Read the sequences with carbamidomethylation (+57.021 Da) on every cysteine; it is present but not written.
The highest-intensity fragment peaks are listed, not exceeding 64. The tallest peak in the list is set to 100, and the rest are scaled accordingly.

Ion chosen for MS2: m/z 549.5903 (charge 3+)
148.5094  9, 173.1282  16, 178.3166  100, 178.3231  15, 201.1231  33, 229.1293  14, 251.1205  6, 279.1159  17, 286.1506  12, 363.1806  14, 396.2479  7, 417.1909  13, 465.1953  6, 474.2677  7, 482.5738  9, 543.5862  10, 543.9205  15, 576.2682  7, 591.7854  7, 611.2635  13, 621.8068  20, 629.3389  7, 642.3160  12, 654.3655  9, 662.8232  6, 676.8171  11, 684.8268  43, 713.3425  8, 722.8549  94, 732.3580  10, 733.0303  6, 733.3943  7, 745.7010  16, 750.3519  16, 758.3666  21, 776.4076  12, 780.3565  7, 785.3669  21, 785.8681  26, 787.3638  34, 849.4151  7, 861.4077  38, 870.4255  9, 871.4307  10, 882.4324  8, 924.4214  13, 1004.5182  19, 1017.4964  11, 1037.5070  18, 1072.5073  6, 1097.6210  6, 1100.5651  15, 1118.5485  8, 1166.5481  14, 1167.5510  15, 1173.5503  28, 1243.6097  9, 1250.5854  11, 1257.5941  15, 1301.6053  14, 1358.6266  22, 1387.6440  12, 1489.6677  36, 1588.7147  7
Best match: MFWELHNPTQGMR
Est. probability: 0.99
Theoretical neutral mass: 1645.7494 Da | Bond coverage: 11 of 12 | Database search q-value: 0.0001 | Precursor neutral mass: 1645.749 Da | Order not fixed by the main ion series: N7-P8
Marked peaks:
| m/z | ion |
|---|---|
| 251.1205 | a2 |
| 279.1159 | b2 |
| 363.1806 | y3 |
| 465.1953 | b3 |
| 543.5862 | precursor-H2O 3+ |
| 543.9205 | precursor-H2O 3+ M+1 |
| 576.2682 | z5 |
| 591.7854 | y10 2+ |
| 611.2635 | c4 |
| 676.8171 | z11 2+ |
| 684.8268 | y11 2+ |
| 750.3519 | z12 2+ |
| 758.3666 | y12 2+ |
| 785.3669 | y7-H2O |
| 787.3638 | z7 |
| 861.4077 | c6 |
| 924.4214 | z8 |
| 1037.5070 | z9 |
| 1072.5073 | c8 |
| 1166.5481 | z10 |
| 1167.5510 | z10+H |
| 1173.5503 | c9 |
| 1301.6053 | c10 |
| 1358.6266 | c11 |
| 1489.6677 | c12 |

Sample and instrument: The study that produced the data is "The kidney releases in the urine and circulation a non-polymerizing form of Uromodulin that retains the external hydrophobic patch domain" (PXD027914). Protein cleavage by trypsin. Fragmentation | EThcD.